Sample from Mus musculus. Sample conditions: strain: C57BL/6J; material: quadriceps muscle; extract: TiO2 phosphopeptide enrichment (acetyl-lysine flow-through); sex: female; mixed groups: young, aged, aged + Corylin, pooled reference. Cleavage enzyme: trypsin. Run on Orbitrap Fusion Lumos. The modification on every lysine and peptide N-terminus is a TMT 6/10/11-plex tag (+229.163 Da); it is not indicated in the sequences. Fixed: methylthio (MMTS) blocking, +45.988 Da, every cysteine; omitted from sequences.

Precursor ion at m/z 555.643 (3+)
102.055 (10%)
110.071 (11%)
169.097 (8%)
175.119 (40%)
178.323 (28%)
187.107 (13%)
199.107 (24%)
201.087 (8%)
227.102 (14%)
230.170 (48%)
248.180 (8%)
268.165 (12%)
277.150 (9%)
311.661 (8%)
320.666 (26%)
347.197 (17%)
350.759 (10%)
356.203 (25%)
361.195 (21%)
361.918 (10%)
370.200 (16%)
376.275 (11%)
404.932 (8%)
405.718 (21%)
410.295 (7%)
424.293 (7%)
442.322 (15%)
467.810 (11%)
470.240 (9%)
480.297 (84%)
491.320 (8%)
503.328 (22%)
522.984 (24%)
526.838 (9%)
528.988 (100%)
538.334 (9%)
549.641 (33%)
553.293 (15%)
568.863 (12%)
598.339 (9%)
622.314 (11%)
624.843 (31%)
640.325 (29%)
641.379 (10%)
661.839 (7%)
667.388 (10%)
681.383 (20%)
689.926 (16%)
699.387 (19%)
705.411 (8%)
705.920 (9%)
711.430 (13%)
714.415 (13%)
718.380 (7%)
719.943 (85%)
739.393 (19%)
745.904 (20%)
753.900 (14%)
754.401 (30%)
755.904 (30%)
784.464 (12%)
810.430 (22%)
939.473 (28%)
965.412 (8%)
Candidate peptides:
1. LKFSAY(ph)LER | near certain, 99%
Chemical formula: C69[13C]8H124N15[15N]2O21P; Theoretical neutral mass: 1663.9104 Da; Intensity explained: 23%; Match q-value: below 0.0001; Source protein: Glycogen phosphorylase, muscle form (Pygm, Q9WUB3); Position in protein: 544-552; Species: Mus musculus
Peak annotations:
- 102.06: Imm-E
- 175.12: y1
- 230.17: cleaved tag
- 350.76: b2^2+
- 424.29: b3^2+
- 467.81: b4^2+
- 503.33: b5^2+
- 522.98: prec-H3PO4^3+
- 549.64: prec-H2O^3+
- 624.84: b6^2+
- 661.84: y8^2+
- 681.38: b7^2+
- 745.90: b8^2+
- 965.41: y7